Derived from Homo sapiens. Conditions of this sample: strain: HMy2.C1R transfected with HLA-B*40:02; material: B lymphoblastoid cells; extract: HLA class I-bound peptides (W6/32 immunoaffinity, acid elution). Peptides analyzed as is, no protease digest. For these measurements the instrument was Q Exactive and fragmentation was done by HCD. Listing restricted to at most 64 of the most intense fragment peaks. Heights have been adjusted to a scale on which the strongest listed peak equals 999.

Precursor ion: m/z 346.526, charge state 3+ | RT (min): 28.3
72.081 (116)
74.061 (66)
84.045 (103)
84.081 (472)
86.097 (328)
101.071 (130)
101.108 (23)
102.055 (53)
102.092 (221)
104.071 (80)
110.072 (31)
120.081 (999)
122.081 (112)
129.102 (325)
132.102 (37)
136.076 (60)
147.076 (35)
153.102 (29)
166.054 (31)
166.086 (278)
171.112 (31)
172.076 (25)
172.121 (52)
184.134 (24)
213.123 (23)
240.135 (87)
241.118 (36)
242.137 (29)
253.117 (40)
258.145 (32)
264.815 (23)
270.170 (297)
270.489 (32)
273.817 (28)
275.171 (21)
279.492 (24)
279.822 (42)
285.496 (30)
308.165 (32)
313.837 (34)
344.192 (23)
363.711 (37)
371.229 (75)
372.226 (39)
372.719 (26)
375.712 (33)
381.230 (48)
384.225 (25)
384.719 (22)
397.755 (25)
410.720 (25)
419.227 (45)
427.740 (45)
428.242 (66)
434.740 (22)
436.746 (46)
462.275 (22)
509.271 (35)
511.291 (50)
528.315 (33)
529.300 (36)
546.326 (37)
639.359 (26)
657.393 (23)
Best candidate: KEIGTKQSF
Probability correct: 99%
Modified residues: none
Elemental formula: C46H76N12O15
Calculated monoisotopic mass: 1036.5553 Da
Bonds covered: 6 of 8
Protein match: Protein mono-ADP-ribosyltransferase PARP4 (PARP4, Q9UKK3)
Measured neutral mass: 1036.556 Da
Order not shown by the fragments: K1-E2, G4-T5
Fragment assignments:
72.081 (116) = ?
74.061 (66) = T immonium
84.045 (103) = E-H2O immonium
84.081 (472) = K-NH3 immonium
86.097 (328) = L/I immonium
101.071 (130) = Q immonium
101.108 (23) = a1
102.055 (53) = E immonium
102.092 (221) = ?
104.071 (80) = ?
110.072 (31) = ?
120.081 (999) = F immonium
122.081 (112) = ?
129.102 (325) = ?
132.102 (37) = ?
136.076 (60) = ?
147.076 (35) = ?
153.102 (29) = ?
166.054 (31) = ?
166.086 (278) = y1
171.112 (31) = int IG
172.076 (25) = ?
172.121 (52) = ?
184.134 (24) = ?
213.123 (23) = ?
240.135 (87) = b2-H2O
241.118 (36) = b2-NH3
242.137 (29) = ?
253.117 (40) = y2
258.145 (32) = b2
264.815 (23) = ?
270.170 (297) = ?
270.489 (32) = ?
273.817 (28) = ?
275.171 (21) = ?
279.492 (24) = ?
279.822 (42) = ?
285.496 (30) = ?
308.165 (32) = ?
313.837 (34) = ?
344.192 (23) = int KQS
363.711 (37) = ?
371.229 (75) = b3
372.226 (39) = ?
372.719 (26) = ?
375.712 (33) = ?
381.230 (48) = ?
384.225 (25) = b7-H2O^2
384.719 (22) = b7-NH3^2
397.755 (25) = ?
410.720 (25) = ?
419.227 (45) = ?
427.740 (45) = b8-H2O^2
428.242 (66) = ?
434.740 (22) = ?
436.746 (46) = b8^2
462.275 (22) = ?
509.271 (35) = y4
511.291 (50) = b5-H2O
528.315 (33) = ?
529.300 (36) = b5
546.326 (37) = ?
639.359 (26) = ?
657.393 (23) = b6